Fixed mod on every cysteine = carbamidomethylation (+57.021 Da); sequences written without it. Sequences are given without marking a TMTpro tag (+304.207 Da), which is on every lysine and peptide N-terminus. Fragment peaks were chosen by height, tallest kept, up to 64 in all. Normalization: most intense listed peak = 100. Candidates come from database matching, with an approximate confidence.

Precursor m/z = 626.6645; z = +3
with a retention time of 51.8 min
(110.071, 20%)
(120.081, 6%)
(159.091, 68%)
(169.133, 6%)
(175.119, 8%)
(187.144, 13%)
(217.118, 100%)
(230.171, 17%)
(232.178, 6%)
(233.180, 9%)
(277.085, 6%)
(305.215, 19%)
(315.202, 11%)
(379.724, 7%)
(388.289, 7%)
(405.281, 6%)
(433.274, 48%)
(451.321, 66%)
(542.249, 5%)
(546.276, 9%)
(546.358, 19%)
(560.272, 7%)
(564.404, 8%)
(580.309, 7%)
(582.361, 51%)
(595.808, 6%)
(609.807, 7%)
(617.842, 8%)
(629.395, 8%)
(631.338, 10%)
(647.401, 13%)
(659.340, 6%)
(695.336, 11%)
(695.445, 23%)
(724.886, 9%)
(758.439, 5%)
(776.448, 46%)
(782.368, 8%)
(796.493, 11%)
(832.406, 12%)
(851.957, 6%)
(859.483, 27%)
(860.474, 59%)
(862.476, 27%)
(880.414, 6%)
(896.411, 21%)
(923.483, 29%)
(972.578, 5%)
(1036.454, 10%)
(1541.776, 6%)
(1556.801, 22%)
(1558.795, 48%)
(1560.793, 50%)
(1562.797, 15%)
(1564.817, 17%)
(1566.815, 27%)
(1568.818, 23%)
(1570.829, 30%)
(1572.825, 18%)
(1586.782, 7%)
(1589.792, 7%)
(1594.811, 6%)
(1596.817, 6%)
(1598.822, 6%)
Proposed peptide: QM[Oxidation]DSNWTLMK (firm)
Modifications: oxidation on M2; Share of listed intensity explained: 29%; Cleavages seen: 9 of 9; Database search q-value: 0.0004; Protein's organism: Homo sapiens; Precursor neutral mass: 1876.972 Da
Peak identities: 159.09 (immonium W), 305.22 (tag ion), 405.28 (a1), 433.27 (b1), 451.32 (y1), 580.31 (b2), 582.36 (y2), 631.34 (b3-CH4SO), 695.34 (b3), 695.45 (y3), 782.37 (b4), 796.49 (y4), 896.41 (b5)

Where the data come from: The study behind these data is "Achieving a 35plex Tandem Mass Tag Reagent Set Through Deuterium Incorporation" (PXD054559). Biological source: Homo sapiens. Experimental condition: material: cells. Digestion of the proteins employed trypsin. Tandem mass spectra were obtained by HCD.